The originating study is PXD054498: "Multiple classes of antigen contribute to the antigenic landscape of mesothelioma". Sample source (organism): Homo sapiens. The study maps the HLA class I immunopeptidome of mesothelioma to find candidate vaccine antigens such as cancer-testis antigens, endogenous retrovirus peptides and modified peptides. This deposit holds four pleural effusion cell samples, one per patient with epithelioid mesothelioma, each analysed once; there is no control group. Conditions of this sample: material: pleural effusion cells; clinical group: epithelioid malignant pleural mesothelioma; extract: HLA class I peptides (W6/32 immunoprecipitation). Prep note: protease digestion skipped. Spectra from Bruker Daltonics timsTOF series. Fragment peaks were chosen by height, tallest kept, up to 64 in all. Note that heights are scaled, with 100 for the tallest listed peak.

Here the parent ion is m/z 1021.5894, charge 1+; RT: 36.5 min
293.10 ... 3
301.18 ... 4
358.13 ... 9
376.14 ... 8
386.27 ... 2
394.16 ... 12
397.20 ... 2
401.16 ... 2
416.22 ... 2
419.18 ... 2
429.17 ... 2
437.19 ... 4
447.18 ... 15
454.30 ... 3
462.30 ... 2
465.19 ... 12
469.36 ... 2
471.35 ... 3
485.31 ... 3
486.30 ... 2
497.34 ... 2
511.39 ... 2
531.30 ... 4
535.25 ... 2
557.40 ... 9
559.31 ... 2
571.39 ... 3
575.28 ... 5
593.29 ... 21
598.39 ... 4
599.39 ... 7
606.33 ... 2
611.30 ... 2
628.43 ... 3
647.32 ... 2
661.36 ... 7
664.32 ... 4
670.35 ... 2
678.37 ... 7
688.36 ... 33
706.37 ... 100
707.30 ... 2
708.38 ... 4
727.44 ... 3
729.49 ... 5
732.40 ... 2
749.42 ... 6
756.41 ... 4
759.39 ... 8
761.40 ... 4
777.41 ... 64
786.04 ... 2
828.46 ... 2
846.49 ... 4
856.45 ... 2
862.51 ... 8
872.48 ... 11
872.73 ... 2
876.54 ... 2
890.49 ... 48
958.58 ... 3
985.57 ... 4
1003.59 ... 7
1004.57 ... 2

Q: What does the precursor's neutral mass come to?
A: The value is 1020.582 Da, the product of (m/z − 1.00728) and 1.

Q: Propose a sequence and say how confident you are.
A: EYTAKIALL
Chance of being right: 99%

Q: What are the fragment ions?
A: b3 (394.16); b4-H2O (447.18); b4 (465.19); y5 (557.40); b5-H2O (575.28); b5 (593.29); y6 (628.43); a6 (678.37); b6-H2O (688.36); b6 (706.37); y7 (729.49); a7 (749.42); b7-H2O (759.39); b7 (777.41); a8 (862.51); b8-H2O (872.48); b8 (890.49)

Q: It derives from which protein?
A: Ezrin (EZR, P15311), residues 423 to 431.